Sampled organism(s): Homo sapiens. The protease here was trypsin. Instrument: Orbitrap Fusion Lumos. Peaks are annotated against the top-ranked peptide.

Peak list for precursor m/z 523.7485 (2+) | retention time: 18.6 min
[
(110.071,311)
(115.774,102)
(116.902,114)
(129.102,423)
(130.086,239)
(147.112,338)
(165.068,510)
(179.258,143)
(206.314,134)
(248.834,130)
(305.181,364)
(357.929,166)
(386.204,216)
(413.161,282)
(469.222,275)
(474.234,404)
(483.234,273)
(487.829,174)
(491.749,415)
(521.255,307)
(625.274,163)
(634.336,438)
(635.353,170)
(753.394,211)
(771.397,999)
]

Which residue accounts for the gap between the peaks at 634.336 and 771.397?
The residue mass of histidine (H) is 137.059, which matches the gap of 137.061.

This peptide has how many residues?
It contains 9 residues.

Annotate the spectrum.
147.112: y1, 305.181: y3, 521.255: y5, 634.336: y6, 771.397: y7, 386.204: y7 2+, 413.161: b3, 129.102: y1-H2O, 130.086: y1-NH3, 753.394: y7-H2O, 491.749: precursor-CH4SO 2+, 110.071: imm(H)

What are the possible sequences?
M[Oxidation]QHLSEGTK - 99%

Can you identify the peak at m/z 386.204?
m/z 386.204 is labelled y7 2+, which refers to the last 7 residues (HLSEGTK), charge 2+.

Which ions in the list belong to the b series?
b3.

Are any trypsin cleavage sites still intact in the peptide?
No.

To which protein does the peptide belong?
Acyl-CoA-binding domain-containing protein 5 (ACBD5, Q5T8D3), residues 414 to 422.